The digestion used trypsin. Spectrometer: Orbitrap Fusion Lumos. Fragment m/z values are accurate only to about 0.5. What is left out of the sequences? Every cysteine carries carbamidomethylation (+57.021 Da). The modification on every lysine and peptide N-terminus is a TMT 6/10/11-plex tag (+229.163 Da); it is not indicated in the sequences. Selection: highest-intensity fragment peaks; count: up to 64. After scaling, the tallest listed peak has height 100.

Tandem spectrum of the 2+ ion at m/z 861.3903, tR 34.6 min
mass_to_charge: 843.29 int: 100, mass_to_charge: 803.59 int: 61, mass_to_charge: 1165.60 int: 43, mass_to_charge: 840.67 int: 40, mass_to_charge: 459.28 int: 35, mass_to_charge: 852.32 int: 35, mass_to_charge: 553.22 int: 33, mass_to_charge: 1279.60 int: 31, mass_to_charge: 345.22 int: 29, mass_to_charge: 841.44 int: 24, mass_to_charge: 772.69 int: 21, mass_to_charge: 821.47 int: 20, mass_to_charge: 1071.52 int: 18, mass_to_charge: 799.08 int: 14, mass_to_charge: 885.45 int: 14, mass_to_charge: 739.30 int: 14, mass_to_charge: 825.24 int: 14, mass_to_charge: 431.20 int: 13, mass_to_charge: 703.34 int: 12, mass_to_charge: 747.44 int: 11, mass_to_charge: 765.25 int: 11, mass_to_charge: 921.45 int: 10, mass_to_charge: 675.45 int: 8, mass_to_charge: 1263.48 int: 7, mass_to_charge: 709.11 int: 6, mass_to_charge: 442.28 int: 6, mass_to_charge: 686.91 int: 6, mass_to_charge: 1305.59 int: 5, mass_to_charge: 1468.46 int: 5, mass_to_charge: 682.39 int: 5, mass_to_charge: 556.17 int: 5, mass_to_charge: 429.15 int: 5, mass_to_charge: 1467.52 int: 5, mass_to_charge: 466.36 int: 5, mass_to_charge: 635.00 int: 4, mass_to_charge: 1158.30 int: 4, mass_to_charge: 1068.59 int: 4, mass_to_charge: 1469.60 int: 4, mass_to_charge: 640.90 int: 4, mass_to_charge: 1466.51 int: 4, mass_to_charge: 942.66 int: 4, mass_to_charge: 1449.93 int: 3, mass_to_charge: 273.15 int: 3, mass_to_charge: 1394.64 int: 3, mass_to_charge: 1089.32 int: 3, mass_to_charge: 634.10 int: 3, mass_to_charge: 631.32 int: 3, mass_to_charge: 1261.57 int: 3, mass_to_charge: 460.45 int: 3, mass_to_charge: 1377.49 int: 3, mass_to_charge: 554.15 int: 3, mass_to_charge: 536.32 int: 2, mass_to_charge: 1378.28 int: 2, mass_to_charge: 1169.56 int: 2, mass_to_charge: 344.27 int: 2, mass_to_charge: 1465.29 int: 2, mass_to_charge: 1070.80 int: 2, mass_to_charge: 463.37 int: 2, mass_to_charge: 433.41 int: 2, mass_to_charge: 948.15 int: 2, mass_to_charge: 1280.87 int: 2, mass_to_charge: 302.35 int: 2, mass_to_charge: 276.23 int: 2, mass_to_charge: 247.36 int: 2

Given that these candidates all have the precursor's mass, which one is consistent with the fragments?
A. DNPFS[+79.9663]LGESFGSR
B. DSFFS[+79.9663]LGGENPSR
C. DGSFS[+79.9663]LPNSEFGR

A. The number of matched b and y ions is 12 for A, 2 for B and 5 for C.

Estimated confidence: 0.99
Peak assignments: {"466.36": "y4", "553.22": "y5", "682.39": "y6", "739.30": "y7", "1263.48": "y11", "1377.49": "y12", "345.22": "b1", "459.28": "b2", "556.17": "b3", "703.34": "b4", "1169.56": "b8", "921.45": "y9-H3PO4", "1068.59": "y10-H3PO4", "1165.60": "y11-H3PO4", "1279.60": "y12-H3PO4", "442.28": "b2-NH3", "885.45": "b6-H3PO4", "1071.52": "b8-H3PO4", "1305.59": "b10-H3PO4", "431.20": "a2", "675.45": "a4", "460.45": "b2 13C", "554.15": "y5 13C"}